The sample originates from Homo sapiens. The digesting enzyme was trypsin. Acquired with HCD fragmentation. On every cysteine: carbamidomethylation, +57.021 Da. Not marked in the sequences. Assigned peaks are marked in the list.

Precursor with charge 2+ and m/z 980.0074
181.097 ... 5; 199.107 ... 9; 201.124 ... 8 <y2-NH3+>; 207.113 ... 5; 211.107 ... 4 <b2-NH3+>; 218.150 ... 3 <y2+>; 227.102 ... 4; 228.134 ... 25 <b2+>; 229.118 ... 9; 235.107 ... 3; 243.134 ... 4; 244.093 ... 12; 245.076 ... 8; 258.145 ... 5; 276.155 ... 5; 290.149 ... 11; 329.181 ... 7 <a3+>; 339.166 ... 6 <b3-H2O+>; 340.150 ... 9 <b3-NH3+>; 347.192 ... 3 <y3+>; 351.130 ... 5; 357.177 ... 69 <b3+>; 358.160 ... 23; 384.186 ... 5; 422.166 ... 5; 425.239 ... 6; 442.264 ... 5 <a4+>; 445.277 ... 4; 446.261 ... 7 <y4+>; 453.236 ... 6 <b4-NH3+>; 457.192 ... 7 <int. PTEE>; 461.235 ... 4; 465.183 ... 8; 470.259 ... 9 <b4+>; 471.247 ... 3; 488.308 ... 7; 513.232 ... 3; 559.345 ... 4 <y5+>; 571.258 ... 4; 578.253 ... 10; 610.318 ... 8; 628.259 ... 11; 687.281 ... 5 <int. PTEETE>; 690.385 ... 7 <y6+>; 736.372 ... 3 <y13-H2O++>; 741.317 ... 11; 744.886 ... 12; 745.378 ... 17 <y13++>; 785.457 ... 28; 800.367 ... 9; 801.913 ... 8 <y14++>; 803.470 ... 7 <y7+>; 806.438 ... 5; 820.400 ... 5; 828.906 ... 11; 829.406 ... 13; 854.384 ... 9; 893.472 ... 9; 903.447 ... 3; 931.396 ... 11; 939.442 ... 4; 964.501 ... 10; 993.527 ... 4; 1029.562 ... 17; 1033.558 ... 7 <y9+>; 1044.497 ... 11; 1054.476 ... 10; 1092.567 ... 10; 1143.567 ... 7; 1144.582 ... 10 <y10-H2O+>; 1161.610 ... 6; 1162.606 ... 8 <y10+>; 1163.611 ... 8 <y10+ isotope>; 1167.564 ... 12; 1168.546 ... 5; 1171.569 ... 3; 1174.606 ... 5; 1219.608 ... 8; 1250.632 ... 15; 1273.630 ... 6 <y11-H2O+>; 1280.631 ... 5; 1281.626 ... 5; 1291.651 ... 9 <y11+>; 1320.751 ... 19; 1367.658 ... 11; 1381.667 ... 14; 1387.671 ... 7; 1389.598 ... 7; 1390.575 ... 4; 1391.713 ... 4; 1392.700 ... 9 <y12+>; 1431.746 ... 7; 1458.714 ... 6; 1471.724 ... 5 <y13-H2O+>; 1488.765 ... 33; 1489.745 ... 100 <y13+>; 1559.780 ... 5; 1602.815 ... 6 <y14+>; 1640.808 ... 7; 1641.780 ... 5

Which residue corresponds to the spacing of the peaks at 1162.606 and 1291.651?
Taking the difference yields 129.045, in agreement with glutamate (E), residue mass 129.043.

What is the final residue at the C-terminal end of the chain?
K, lysine.

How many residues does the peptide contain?
Length: 17 residues.

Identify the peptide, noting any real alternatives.
INELPTEETEIMIVQ[Deamidated]AK
Confidence: confident, 99%

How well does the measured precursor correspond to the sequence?
The mass error is +4.3 ppm, as the calculated m/z is 980.0032.

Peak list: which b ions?
b2, b3 and b4.

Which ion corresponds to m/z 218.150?
m/z 218.150: y2+, the last 2 residues (AK), charge 1+.